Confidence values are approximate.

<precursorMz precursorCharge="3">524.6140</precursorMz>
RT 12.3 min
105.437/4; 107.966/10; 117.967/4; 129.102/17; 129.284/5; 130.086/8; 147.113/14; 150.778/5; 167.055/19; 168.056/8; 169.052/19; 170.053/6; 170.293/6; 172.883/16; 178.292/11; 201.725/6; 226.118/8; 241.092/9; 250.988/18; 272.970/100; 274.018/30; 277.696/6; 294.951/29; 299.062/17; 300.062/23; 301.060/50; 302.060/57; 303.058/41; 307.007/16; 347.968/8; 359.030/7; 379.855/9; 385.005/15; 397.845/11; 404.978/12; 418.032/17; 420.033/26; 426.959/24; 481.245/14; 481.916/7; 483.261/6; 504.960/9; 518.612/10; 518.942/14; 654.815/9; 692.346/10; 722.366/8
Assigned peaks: 147.113 is y1 | 692.346 is y6 | 481.245 is y9++ | 722.366 is y13++ | 481.916 is y13+++ | 129.102 is y1-H2O | 130.086 is y1-NH3 | 654.815 is b12-H2O++ | 518.612 is precursor-H2O+++ | 518.942 is precursor-NH3+++
Proposed peptide: KPQKEPTAEETSVK
P(correct): 90%
Molecular formula: C67H114N18O25; Precursor mass error: -0.1 ppm; Stretches of unproven order: P2-E5, P6-A8, E9-V13

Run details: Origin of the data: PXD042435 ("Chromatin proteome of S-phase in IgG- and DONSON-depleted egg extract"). The sample analysed here came from Xenopus laevis. Conditions of this sample: material: egg extract replicating chromatin; fraction: band 10. For digestion, trypsin was used. Tandem mass spectra were obtained on Orbitrap Fusion Lumos.